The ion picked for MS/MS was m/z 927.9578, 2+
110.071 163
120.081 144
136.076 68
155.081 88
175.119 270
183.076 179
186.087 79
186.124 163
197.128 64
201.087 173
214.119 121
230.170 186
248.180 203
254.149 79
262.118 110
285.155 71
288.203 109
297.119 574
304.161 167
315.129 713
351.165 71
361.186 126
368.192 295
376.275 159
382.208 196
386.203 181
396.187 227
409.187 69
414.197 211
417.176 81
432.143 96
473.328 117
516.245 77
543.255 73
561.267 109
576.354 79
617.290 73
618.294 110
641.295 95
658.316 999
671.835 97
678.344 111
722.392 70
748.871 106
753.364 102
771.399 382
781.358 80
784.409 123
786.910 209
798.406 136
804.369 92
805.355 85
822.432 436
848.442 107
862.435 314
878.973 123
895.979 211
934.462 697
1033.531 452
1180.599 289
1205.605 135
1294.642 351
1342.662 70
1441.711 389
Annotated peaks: 175.119 (y1+); 304.161 (y2+); 658.316 (y5+); 771.399 (y6+); 934.462 (y7+); 1033.531 (y8+); 1180.599 (y9+); 1441.711 (y11+); 201.087 (b2+); 315.129 (b3+); 414.197 (b4+); 561.267 (b5+); 1294.642 (b11+); 183.076 (b2-H2O+); 297.119 (b3-H2O+); 396.187 (b4-H2O+); 543.255 (b5-H2O+); 804.369 (b7-H2O+); 805.355 (b7-NH3+); 386.203 (a4+); 186.087 (internal AN); 186.124 (internal NV-CO); 214.119 (internal NV); 262.118 (internal FN); 285.155 (internal ANV); 361.186 (internal NVF); 409.187 (internal FNF); 120.081 (immonium F); 136.076 (immonium Y)
Ranked matches:
1. EANVFNFVYLPQEER	confident
Modifications: none; Formula: C85H123N21O26; Calculated monoisotopic mass: 1853.8948 Da; Error: +3.4 ppm; Bond coverage: 12 of 14; Measured neutral mass: 1853.901 Da; Order taken from the database: E1-A2, Q12-E13

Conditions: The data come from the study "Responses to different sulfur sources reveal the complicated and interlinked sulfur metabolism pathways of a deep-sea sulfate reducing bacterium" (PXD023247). The sample is from Oceanidesulfovibrio marinus. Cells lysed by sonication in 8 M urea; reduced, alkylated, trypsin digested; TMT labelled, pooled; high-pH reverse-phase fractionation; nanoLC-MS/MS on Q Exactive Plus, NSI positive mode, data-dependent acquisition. Sample details: run type: fraction series; strain: CS1; material: cells. Enzyme used for proteolysis: trypsin. Mass spectrometer Q Exactive Plus, fragmentation HCD.